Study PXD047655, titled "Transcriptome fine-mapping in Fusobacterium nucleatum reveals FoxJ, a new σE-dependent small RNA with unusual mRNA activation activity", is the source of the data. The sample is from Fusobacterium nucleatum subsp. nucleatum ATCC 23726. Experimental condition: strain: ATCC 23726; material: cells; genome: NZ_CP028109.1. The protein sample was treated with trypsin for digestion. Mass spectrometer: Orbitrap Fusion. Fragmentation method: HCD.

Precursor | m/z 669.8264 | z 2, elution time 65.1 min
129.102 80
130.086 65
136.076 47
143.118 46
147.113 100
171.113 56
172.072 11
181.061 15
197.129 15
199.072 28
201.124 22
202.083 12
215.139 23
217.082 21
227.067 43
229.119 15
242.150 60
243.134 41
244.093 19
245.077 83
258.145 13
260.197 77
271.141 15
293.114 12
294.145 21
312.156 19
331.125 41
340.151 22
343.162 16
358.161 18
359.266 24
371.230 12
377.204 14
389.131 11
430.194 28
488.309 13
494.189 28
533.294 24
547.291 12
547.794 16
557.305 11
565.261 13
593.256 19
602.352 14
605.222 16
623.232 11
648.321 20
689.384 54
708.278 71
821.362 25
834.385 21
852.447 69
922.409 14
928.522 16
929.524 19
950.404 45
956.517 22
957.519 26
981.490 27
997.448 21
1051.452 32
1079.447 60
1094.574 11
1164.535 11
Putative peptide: EDLEYSNEVIK (0.99)
Molecular formula: C58H91N13O23 | Calculated mass: 1337.6351 Da | Mass error: +2.4 ppm | Bond coverage: 9 of 10 | Protein: Anaerobic ribonucleoside-triphosphate reductase (nrdD, D5RA83) | Residues: 262-272 | Precursor neutral mass: 1337.638 Da
Peaks accounted for: y1 = 147.113; y2 = 260.197; y3 = 359.266; y4 = 488.309; y5 = 602.352; y6 = 689.384; y7 = 852.447; y8 = 981.490; y9 = 1094.574; y9++ = 547.794; b2 = 245.077; b3 = 358.161; b9 = 1079.447; y1-H2O = 129.102; y1-NH3 = 130.086; b2-H2O = 227.067; b3-H2O = 340.151; a2 = 217.082; a9 = 1051.452; internal-DL-CO = 201.124; internal-SN = 202.083; internal-LE-CO = 215.139; internal-DL = 229.119; internal-LE = 243.134; internal-NE = 244.093; internal-EY = 293.114; internal-SNE = 331.125; internal-NEV = 343.162; internal-SNEV = 430.194; internal-EYSN = 494.189; Imm-Y = 136.076